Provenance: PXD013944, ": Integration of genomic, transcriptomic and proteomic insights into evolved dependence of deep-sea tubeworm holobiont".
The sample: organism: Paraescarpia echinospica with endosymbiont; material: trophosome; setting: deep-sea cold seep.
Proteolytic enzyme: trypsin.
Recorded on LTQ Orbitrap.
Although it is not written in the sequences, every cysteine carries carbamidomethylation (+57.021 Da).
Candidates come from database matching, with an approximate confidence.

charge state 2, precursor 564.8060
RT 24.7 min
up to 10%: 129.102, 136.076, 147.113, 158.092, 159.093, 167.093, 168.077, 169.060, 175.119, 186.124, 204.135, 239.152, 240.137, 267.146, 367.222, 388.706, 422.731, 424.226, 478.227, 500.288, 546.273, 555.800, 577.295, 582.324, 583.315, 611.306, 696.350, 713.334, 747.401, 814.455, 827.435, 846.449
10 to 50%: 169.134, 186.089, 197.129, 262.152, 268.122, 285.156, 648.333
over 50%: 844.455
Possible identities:
* QGVPVAVTDSR	very high
Modifications: none | Calculated mass: 1127.5935 Da | Explained intensity: 74% | Measured neutral mass: 1127.597 Da
Assignments:
- 175.119: y1
- 262.152: y2
- 478.227: y4
- 577.295: y5
- 648.333: y6
- 747.401: y7
- 844.455: y8
- 422.731: y8++
- 186.089: b2
- 285.156: b3
- 827.435: y8-NH3
- 168.077: b2-H2O
- 169.060: b2-NH3
- 267.146: b3-H2O
- 158.092: a2
- 555.800: p-H2O++
- 169.134: VP-CO internal
- 197.129: VP internal
- 583.315: PVAVTD internal